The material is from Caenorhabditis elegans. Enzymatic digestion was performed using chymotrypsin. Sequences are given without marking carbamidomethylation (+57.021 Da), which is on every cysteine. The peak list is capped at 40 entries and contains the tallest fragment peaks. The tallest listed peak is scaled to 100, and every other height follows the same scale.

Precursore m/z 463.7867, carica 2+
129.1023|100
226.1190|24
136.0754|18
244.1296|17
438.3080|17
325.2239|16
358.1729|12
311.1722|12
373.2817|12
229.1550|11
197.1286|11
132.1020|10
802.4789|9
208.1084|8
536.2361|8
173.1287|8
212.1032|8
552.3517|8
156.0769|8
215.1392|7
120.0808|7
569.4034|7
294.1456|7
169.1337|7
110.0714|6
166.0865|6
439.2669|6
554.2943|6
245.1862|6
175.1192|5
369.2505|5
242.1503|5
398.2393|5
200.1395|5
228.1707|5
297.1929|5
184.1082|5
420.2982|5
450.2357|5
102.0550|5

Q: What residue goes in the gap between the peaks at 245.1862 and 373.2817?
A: Observed difference: 128.0955. Matching residue: lysine (K). Residue mass: 128.0950.

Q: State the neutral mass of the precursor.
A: With 1.00728 as the proton mass, (m/z − 1.00728) × 2 = 925.559 Da.

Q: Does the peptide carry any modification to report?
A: None to report.

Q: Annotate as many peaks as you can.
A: 226.1190 -> b2-H2O; 244.1296 -> b2; 438.3080 -> internal PVKI; 325.2239 -> internal PVK; 358.1729 -> b3; 311.1722 -> internal NPV; 373.2817 -> y3; 132.1020 -> y1; 569.4034 -> y5; 439.2669 -> internal KNPV; 554.2943 -> b5; 245.1862 -> y2; 398.2393 -> b7(2+)

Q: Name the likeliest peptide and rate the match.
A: DKNPVKIL (firm)

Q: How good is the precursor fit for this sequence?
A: The mass error is -0.9 ppm, as the calculated m/z is 463.7871.

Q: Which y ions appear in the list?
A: y1, y2, y3 and y5.

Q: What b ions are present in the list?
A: b2, b3, b5 and b7.